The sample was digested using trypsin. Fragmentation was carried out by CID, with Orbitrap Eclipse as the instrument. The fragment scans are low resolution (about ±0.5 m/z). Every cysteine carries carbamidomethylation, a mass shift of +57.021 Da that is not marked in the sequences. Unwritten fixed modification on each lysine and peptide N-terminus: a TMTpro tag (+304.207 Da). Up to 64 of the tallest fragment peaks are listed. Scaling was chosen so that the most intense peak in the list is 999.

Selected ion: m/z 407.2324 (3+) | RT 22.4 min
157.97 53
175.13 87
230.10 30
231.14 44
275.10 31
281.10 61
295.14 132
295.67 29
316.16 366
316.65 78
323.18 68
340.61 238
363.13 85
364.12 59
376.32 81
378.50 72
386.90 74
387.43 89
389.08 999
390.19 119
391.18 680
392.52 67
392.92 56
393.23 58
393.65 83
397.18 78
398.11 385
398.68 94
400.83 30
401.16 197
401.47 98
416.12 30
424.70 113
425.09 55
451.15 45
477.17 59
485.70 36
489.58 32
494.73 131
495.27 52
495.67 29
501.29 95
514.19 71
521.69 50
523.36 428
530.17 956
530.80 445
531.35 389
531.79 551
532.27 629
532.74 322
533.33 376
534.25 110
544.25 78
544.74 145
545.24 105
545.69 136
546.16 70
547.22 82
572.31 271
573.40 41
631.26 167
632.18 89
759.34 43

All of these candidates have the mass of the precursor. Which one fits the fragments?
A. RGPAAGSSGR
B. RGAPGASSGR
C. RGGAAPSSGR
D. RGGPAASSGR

B fits best. Totals of matched b and y ions: 7 for A, 11 for B, 7 for C and 9 for D.

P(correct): 99%
Explained peaks: y1 +R = 175.13, y5 = 477.17, y7 +PG = 631.26, y7++ = 316.16, y9 +GA = 759.34, b3++ +RGA = 295.14, b8++ = 494.73, b9++ +G = 523.36, b2-NH3 = 501.29, b3-NH3 = 572.31, prec-H2O+++ = 401.47, b3-NH3 13C = 573.40, y7 13C = 632.18